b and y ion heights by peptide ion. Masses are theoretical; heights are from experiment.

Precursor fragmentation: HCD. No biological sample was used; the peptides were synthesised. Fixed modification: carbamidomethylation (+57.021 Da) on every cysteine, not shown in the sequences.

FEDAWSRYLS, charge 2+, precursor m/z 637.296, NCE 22
add_peak(106.050, 6) (y1);
add_peak(219.134, 22) (y2);
add_peak(277.118, 77) (b2);
add_peak(382.197, 6) (y3);
add_peak(392.145, 37) (b3);
add_peak(406.208, 1) (y6²⁺);
add_peak(446.701, 7) (b7²⁺);
add_peak(463.182, 34) (b4);
add_peak(499.241, 3) (y8²⁺);
add_peak(528.233, 44) (b8²⁺);
add_peak(538.298, 12) (y4);
add_peak(563.762, 4) (y9²⁺);
add_peak(584.775, 100) (b9²⁺);
add_peak(625.330, 66) (y5);
add_peak(649.262, 19) (b5);
add_peak(736.294, 2) (b6);
add_peak(811.410, 53) (y6);
add_peak(882.447, 19) (y7);
add_peak(892.395, 18) (b7);
add_peak(997.474, 79) (y8);
add_peak(1055.458, 41) (b8);
add_peak(1126.516, 7) (y9);
add_peak(1168.542, 5) (b9)

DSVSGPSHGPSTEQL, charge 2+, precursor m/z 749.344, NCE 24
add_peak(132.102, 9) (y1);
add_peak(203.066, 29) (b2);
add_peak(260.160, 93) (y2);
add_peak(302.135, 41) (b3);
add_peak(389.167, 52) (b4);
add_peak(446.188, 14) (b5);
add_peak(461.207, 5) (b10²⁺);
add_peak(490.251, 14) (y4);
add_peak(504.723, 2) (b11²⁺);
add_peak(526.754, 10) (y10²⁺);
add_peak(543.241, 2) (b6);
add_peak(555.265, 21) (y11²⁺);
add_peak(598.781, 55) (y12²⁺);
add_peak(619.768, 45) (b13²⁺);
add_peak(648.315, 30) (y13²⁺);
add_peak(674.336, 10) (y6);
add_peak(683.797, 100) (b14²⁺);
add_peak(691.831, 5) (y14²⁺);
add_peak(767.332, 17) (b8);
add_peak(824.353, 16) (b9);
add_peak(868.416, 11) (y8);
add_peak(921.406, 19) (b10);
add_peak(955.448, 7) (y9);
add_peak(1008.438, 36) (b11);
add_peak(1052.501, 52) (y10);
add_peak(1109.522, 95) (y11);
add_peak(1196.554, 77) (y12);
add_peak(1238.528, 97) (b13);
add_peak(1295.623, 3) (y13);
add_peak(1366.587, 4) (b14)

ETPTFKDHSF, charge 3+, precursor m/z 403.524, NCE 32
add_peak(166.086, 100) (y1);
add_peak(231.098, 9) (b2);
add_peak(253.118, 34) (y2);
add_peak(390.177, 34) (y3);
add_peak(390.687, 13) (y6²⁺);
add_peak(441.211, 25) (y7²⁺);
add_peak(489.738, 33) (y8²⁺);
add_peak(505.204, 28) (y4);
add_peak(633.299, 56) (y5);
add_peak(704.361, 19) (b6);
add_peak(780.367, 47) (y6);
add_peak(881.415, 54) (y7)

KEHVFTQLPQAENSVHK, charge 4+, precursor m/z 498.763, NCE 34
add_peak(147.113, 34) (y1);
add_peak(235.640, 3) (y4²⁺);
add_peak(247.640, 4) (b4²⁺);
add_peak(258.145, 8) (b2);
add_peak(284.172, 96) (y2);
add_peak(292.661, 5) (y5²⁺);
add_peak(321.174, 14) (b5²⁺);
add_peak(337.174, 13) (y9³⁺);
add_peak(371.698, 18) (b6²⁺);
add_peak(383.240, 13) (y3);
add_peak(392.701, 7) (y7²⁺);
add_peak(395.204, 32) (b3);
add_peak(435.727, 72) (b7²⁺);
add_peak(456.730, 3) (y8²⁺);
add_peak(470.272, 35) (y4);
add_peak(492.269, 84) (b8²⁺);
add_peak(494.272, 44) (b4);
add_peak(505.257, 100) (y9²⁺);
add_peak(540.795, 13) (b9²⁺);
add_peak(561.799, 12) (y10²⁺);
add_peak(584.315, 59) (y5);
add_peak(604.825, 11) (b10²⁺);
add_peak(640.343, 4) (b11²⁺);
add_peak(641.341, 18) (b5);
add_peak(676.352, 4) (y12²⁺);
add_peak(713.358, 95) (y6);
add_peak(742.388, 16) (b6);
add_peak(784.395, 88) (y7);
add_peak(870.447, 50) (b7);
add_peak(912.453, 15) (y8);
add_peak(983.531, 29) (b8);
add_peak(1009.506, 35) (y9);
add_peak(1122.590, 3) (y10)

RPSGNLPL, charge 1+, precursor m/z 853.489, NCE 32
add_peak(229.155, 51) (y2);
add_peak(254.161, 54) (b2);
add_peak(341.193, 12) (b3);
add_peak(398.215, 44) (b4);
add_peak(512.258, 90) (b5);
add_peak(625.342, 100) (b6);
add_peak(697.388, 52) (y7);
add_peak(722.394, 42) (b7)

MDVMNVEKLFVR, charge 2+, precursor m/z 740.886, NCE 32
add_peak(175.119, 26) (y1);
add_peak(247.075, 100) (b2);
add_peak(274.187, 9) (y2);
add_peak(346.143, 89) (b3);
add_peak(421.256, 28) (y3);
add_peak(445.777, 2) (y7²⁺);
add_peak(477.184, 6) (b4);
add_peak(502.798, 20) (y8²⁺);
add_peak(534.340, 28) (y4);
add_peak(568.318, 45) (y9²⁺);
add_peak(591.227, 11) (b5);
add_peak(617.852, 61) (y10²⁺);
add_peak(662.435, 35) (y5);
add_peak(675.366, 23) (y11²⁺);
add_peak(690.295, 8) (b6);
add_peak(791.477, 80) (y6);
add_peak(819.338, 1) (b7);
add_peak(890.546, 43) (y7);
add_peak(947.432, 1) (b8);
add_peak(1004.589, 82) (y8);
add_peak(1060.517, 5) (b9);
add_peak(1135.629, 55) (y9);
add_peak(1207.585, 2) (b10);
add_peak(1234.698, 11) (y10);
add_peak(1306.653, 2) (b11);
add_peak(1349.725, 7) (y11)

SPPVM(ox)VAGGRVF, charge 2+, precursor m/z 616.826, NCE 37
add_peak(166.086, 18) (y1);
add_peak(185.092, 74) (b2);
add_peak(265.155, 2) (y2);
add_peak(282.145, 38) (b3);
add_peak(381.213, 12) (b4);
add_peak(421.256, 3) (y3);
add_peak(476.258, 2) (y9²⁺);
add_peak(478.277, 6) (y4);
add_peak(484.753, 6) (b10²⁺);
add_peak(524.784, 15) (y10²⁺);
add_peak(528.249, 6) (b5);
add_peak(535.299, 53) (y5);
add_peak(573.310, 68) (y11²⁺);
add_peak(606.336, 100) (y6);
add_peak(705.404, 93) (y7);
add_peak(852.440, 47) (y8);
add_peak(951.508, 19) (y9);
add_peak(968.498, 4) (b10);
add_peak(1048.561, 83) (y10)

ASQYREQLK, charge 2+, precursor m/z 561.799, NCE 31
add_peak(147.113, 100) (y1);
add_peak(159.076, 9) (b2);
add_peak(260.197, 30) (y2);
add_peak(526.280, 37) (y8²⁺);
add_peak(735.342, 15) (b6);
add_peak(836.462, 36) (y6);
add_peak(863.401, 65) (b7);
add_peak(964.521, 10) (y7);
add_peak(976.485, 57) (b8)

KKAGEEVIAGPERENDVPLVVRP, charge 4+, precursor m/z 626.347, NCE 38
add_peak(116.071, 6) (y1);
add_peak(129.102, 52) (b2²⁺);
add_peak(186.124, 2) (y3²⁺);
add_peak(257.197, 10) (b2);
add_peak(272.172, 7) (y2);
add_peak(322.174, 3) (b6²⁺);
add_peak(328.234, 6) (b3);
add_peak(340.726, 34) (y6²⁺);
add_peak(371.240, 13) (y3);
add_peak(371.708, 7) (b7²⁺);
add_peak(428.250, 3) (b8²⁺);
add_peak(470.309, 49) (y4);
add_peak(514.298, 7) (b5);
add_peak(583.393, 41) (y5);
add_peak(608.315, 3) (b17³⁺);
add_peak(643.341, 21) (b6);
add_peak(647.367, 6) (y11²⁺);
add_peak(680.445, 100) (y6);
add_peak(711.889, 2) (y12²⁺);
add_peak(742.409, 40) (b7);
add_peak(744.406, 3) (b21³⁺);
add_peak(760.415, 20) (y13²⁺);
add_peak(779.514, 25) (y7);
add_peak(788.926, 49) (y14²⁺);
add_peak(824.444, 76) (y15²⁺);
add_peak(855.493, 6) (b8);
add_peak(862.434, 25) (b16²⁺);
add_peak(880.986, 18) (y16²⁺);
add_peak(911.968, 5) (b17²⁺);
add_peak(926.531, 3) (b9);
add_peak(1008.584, 3) (y9)